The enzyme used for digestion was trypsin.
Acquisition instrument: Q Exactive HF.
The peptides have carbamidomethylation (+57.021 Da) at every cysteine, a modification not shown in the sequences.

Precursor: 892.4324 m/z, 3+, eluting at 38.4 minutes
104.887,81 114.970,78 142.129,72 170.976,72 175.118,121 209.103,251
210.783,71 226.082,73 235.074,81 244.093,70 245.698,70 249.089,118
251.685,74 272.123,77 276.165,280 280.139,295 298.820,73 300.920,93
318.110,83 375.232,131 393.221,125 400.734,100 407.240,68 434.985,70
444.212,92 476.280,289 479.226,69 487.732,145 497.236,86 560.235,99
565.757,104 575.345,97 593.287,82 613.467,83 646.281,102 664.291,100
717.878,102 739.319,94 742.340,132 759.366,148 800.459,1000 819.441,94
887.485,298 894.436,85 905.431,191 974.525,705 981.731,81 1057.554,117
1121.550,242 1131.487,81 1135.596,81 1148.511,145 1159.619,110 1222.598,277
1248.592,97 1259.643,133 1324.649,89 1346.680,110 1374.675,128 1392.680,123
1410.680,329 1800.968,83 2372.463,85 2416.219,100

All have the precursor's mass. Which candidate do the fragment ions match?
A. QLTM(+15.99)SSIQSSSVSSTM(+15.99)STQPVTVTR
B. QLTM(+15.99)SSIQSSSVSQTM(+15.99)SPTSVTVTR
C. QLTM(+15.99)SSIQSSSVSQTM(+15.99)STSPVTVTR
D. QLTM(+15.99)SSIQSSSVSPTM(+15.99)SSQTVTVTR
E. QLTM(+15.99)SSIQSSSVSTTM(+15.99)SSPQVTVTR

QLTM(+15.99)SSIQSSSVSTTM(+15.99)SSPQVTVTR, candidate E. Matched b and y ions by option: 11 for A, 8 for B, 8 for C, 8 for D and 14 for E.

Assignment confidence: secure, 99%
Peak identities: [(175.118, "y1"), (276.165, "y2"), (375.232, "y3"), (476.280, "y4"), (575.345, "y5"), (800.459, "y7"), (400.734, "y7++"), (887.485, "y8"), (974.525, "y9"), (1121.550, "y10"), (1222.598, "y11"), (1410.680, "y13"), (664.291, "b6"), (905.431, "b8"), (1057.554, "y10-CH4SO"), (1259.643, "y12-CH4SO"), (1346.680, "y13-CH4SO"), (1392.680, "y13-H2O"), (560.235, "b5-NH3"), (646.281, "b6-H2O"), (759.366, "b7-H2O"), (1148.511, "b11-H2O"), (235.074, "int. M(+15.99)S"), (249.089, "int. TM(+15.99)"), (272.123, "int. SSP")]